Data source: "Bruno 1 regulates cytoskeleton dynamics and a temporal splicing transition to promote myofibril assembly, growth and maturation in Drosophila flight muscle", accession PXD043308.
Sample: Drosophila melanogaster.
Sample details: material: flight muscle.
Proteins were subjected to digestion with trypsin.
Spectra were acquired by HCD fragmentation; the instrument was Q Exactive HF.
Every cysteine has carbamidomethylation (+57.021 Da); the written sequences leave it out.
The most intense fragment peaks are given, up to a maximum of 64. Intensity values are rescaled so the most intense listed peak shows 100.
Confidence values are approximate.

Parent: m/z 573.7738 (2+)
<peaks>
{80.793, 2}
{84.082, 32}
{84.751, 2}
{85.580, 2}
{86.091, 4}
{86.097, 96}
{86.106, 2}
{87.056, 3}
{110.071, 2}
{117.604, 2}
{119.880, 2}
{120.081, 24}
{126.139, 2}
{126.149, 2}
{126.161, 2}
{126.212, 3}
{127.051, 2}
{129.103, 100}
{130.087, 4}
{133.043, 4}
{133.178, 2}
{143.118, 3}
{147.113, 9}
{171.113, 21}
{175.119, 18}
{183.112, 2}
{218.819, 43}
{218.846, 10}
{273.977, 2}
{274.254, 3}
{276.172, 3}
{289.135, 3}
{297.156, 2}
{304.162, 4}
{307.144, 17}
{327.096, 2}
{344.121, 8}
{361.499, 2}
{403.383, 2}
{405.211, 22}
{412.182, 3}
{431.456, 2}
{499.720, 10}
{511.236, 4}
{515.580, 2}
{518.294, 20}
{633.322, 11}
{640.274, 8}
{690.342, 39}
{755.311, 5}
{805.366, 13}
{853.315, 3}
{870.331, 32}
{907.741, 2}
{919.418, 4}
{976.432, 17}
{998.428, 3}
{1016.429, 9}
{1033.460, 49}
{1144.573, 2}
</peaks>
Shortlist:
1) IGGNDGDITER | confident
Formula: C45H75N15O20; Share of listed intensity explained: 47%; Bonds covered: 10 of 10; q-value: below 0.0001; Organism: Drosophila melanogaster; Observed mass: 1145.533 Da
Annotation:
<peaks>
{80.793, 2} n/a
{84.082, 32} n/a
{84.751, 2} n/a
{85.580, 2} n/a
{86.091, 4} n/a
{86.097, 96} immonium L/I
{86.106, 2} n/a
{87.056, 3} immonium N
{110.071, 2} n/a
{117.604, 2} n/a
{119.880, 2} n/a
{120.081, 24} n/a
{126.139, 2} n/a
{126.149, 2} n/a
{126.161, 2} n/a
{126.212, 3} n/a
{127.051, 2} n/a
{129.103, 100} n/a
{130.087, 4} n/a
{133.043, 4} n/a
{133.178, 2} n/a
{143.118, 3} a2
{147.113, 9} n/a
{171.113, 21} b2
{175.119, 18} y1
{183.112, 2} n/a
{218.819, 43} n/a
{218.846, 10} n/a
{273.977, 2} n/a
{274.254, 3} n/a
{276.172, 3} n/a
{289.135, 3} n/a
{297.156, 2} n/a
{304.162, 4} y2
{307.144, 17} n/a
{327.096, 2} n/a
{344.121, 8} int GGND
{361.499, 2} n/a
{403.383, 2} n/a
{405.211, 22} y3
{412.182, 3} n/a
{431.456, 2} n/a
{499.720, 10} n/a
{511.236, 4} n/a
{515.580, 2} n/a
{518.294, 20} y4
{633.322, 11} y5
{640.274, 8} n/a
{690.342, 39} y6
{755.311, 5} n/a
{805.366, 13} y7
{853.315, 3} n/a
{870.331, 32} n/a
{907.741, 2} n/a
{919.418, 4} y8
{976.432, 17} y9
{998.428, 3} n/a
{1016.429, 9} y10-17
{1033.460, 49} y10
{1144.573, 2} n/a
</peaks>
Likely also present: FKDDEGFCK, 2+, precursor 573.25. Ions: y1 147.113, b2 276.172, y2 307.144, y4 511.236, y5 640.274, y7 870.331, y8 998.428